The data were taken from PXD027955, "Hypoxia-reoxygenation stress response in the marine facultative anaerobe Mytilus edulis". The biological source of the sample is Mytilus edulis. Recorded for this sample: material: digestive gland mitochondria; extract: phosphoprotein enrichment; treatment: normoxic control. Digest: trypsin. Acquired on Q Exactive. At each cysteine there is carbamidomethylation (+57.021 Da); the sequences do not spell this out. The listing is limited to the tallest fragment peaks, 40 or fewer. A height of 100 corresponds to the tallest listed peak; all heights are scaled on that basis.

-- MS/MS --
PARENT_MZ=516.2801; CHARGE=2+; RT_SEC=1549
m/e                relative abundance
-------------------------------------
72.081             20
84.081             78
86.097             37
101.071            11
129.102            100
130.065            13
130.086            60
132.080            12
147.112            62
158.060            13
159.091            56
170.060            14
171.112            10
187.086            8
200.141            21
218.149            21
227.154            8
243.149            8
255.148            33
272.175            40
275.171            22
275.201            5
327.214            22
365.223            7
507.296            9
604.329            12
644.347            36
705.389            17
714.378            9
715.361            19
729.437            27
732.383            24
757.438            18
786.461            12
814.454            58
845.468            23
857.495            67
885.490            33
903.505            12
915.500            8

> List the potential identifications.
WLQEEAKK
ID confidence: 98%

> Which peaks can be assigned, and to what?
y1 147.112
y5 604.329
y6 732.383
y7 845.468
y1-H2O 129.102
y1-NH3 130.086
y6-H2O 714.378
y6-NH3 715.361
a2 272.175
immonium K-NH3 84.081
immonium L/I 86.097
immonium Q 101.071
immonium W 159.091
Probably co-isolated: VARPYGLGAK [z=2] - b2 171.112, y2 218.149, y3 275.171, b3 327.214, b6 644.347, y7 705.389, b7 757.438, b8 814.454, b9 885.490